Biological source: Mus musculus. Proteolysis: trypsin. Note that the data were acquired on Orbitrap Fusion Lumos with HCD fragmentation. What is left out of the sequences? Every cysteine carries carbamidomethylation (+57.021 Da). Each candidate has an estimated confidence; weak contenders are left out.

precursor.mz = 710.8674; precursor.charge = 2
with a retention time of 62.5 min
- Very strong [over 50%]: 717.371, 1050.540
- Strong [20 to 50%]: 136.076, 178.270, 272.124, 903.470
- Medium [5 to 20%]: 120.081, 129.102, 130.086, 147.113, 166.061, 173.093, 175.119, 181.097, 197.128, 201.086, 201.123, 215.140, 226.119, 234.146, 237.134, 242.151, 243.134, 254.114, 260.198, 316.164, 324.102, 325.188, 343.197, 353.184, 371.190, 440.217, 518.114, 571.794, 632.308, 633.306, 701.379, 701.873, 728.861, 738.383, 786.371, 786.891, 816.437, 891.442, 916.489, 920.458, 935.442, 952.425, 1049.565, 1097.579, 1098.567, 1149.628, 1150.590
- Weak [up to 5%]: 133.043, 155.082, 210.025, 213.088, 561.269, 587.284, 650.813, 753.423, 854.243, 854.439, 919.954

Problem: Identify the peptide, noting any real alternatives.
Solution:
1) EAAVFSVPVMTNR - 99%

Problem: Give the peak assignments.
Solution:
* 120.081 = Imm-F
* 173.093 = a2
* 175.119 = y1
* 197.128 = VP internal
* 201.086 = b2
* 242.151 = AAV internal
* 254.114 = b3-H2O
* 272.124 = b3
* 343.197 = a4
* 353.184 = b4-H2O
* 371.190 = b4
* 587.284 = b6-H2O
* 717.371 = y6
* 816.437 = y7
* 903.470 = y8
* 1050.540 = y9

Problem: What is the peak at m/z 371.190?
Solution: At m/z 371.190: b4, corresponding to the first 4 residues (EAAV), charge 1+.

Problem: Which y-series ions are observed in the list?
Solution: y1, y6, y7, y8 and y9.

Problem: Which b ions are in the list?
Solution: b2, b3 and b4.

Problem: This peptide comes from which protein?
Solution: Collagen alpha-1(XV) chain (Col15a1, O35206), residues 148 to 160.